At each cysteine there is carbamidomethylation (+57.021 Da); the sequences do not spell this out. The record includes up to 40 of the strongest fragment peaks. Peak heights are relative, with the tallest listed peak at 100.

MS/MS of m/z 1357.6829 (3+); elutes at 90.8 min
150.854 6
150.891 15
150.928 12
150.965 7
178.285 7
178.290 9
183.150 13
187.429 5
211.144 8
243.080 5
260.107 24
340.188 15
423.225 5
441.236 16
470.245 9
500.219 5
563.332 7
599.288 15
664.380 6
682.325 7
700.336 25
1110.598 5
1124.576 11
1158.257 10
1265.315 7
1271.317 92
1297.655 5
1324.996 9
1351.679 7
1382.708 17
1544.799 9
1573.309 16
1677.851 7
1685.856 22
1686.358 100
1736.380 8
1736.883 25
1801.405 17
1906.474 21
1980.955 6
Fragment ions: 563.332 is y4 | 664.380 is y5 +T | 1110.598 is y9 | 1980.955 is y16 | 1297.655 is y22^2 | 1382.708 is y24^2 +GL | 1544.799 is y27^2 +PNI | 1573.309 is y28^2 +G | 1686.358 is y30^2 +PE | 1736.883 is y31^2 +T | 1801.405 is y32^2 +E | 1906.474 is y34^2 +PI | 1271.317 is y34^3 | 260.107 is b2 +VC | 470.245 is b4 +PI | 599.288 is b5 +E | 700.336 is b6 +T | 1677.851 is y30-NH3^2 | 682.325 is b6-H2O | 1351.679 is p-H2O^3 | 183.150 is internal PI-CO | 211.144 is internal PI | 340.188 is internal PIE | 441.236 is internal PIET | 500.219 is internal CPIE
Possible sequences:
* VCPIETPEGPNIGLINSLSVYAQTN(+0.98)EYGFLETPYRK, probability 55%
* VCPIETPEGPNIGLINSLSVYAQ(+0.98)TNEYGFLETPYRK, probability 20%
* VCPIETPEGPNIGLIN(+0.98)SLSVYAQTNEYGFLETPYRK, probability 5%
* none of these, probability 20%
Positional isomers that this scan does not fully resolve.
Observed mass: 4070.027 Da

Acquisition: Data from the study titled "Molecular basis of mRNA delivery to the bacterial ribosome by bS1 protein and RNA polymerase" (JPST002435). Taxonomy: Escherichia coli. Conditions of this sample: fraction: peptide SEC fraction 5. Proteolysis: trypsin. How were the spectra acquired? On Orbitrap Fusion Lumos, using HCD.